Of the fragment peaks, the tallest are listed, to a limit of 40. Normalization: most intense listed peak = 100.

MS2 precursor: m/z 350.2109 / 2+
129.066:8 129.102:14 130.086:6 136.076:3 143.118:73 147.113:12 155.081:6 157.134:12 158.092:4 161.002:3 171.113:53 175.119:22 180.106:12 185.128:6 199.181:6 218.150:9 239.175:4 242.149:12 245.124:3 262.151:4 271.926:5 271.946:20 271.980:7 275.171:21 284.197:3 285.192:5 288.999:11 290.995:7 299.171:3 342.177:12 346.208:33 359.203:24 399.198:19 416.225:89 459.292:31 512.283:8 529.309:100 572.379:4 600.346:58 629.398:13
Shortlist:
1) VALGPSR (prob. 99%)
PTMs: none | Formula: C30H54N10O9 | Mass error: -0.4 ppm | Intensity explained: 66% | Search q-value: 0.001 | Protein's organism: Salpingoeca rosetta | Precursor neutral mass: 698.407 Da | Stretches of unproven order: none
Annotation: 175.119 y1, 262.151 y2, 359.203 y3, 416.225 y4, 529.309 y5, 600.346 y6, 171.113 b2, 284.197 b3, 158.092 y1-NH3, 245.124 y2-NH3, 342.177 y3-NH3, 399.198 y4-NH3, 512.283 y5-NH3, 143.118 a2, 155.081 GP internal, 157.134 AL-CO internal, 185.128 AL internal
Further peaks fit a co-eluting peptide: AGIIAGAK [z=2] - 129.066 b2, 147.113 y1, 218.150 y2, 242.149 b3, 275.171 y3, 346.208 y4, 459.292 y5, 572.379 y6, 629.398 y7

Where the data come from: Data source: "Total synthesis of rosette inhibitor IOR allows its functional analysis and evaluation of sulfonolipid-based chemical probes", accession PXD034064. The proteins had been digested by trypsin.